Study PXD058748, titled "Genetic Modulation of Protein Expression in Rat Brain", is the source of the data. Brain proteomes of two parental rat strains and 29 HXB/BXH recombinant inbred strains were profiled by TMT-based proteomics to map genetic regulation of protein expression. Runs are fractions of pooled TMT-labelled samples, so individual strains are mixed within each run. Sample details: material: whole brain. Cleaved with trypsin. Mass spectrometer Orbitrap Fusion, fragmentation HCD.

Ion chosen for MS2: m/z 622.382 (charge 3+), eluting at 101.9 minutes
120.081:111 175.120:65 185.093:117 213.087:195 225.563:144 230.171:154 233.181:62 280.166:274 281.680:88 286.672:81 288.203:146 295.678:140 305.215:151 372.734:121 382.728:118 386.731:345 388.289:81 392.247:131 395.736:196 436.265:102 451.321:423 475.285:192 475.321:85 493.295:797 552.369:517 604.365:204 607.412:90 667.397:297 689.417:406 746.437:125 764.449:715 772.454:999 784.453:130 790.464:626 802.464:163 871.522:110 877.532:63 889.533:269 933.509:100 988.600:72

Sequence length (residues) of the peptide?
The peptide is 12 residues long.

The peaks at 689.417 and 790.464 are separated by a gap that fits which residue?
For a gap of 101.047, the match is threonine (T), with residue mass 101.048.

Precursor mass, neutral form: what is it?
Evaluating 3 × (m/z − 1.00728) gives 1864.124 Da.

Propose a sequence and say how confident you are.
- [TMTpro]-STPVTVVLPDTK[TMTpro] [99%]

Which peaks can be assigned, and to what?
451.321 (y1); 552.369 (y2); 667.397 (y3); 764.449 (y4); 382.728 (y4^2+); 877.532 (y5); 392.247 (b1); 493.295 (b2); 689.417 (b4); 790.464 (b5); 889.533 (b6); 988.600 (b7); 746.437 (y4-H2O); 475.285 (b2-H2O); 772.454 (b5-H2O); 871.522 (b6-H2O); 185.093 (internal PD-CO); 213.087 (internal PD); 305.215 (whole tag)

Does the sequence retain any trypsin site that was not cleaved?
No site was missed.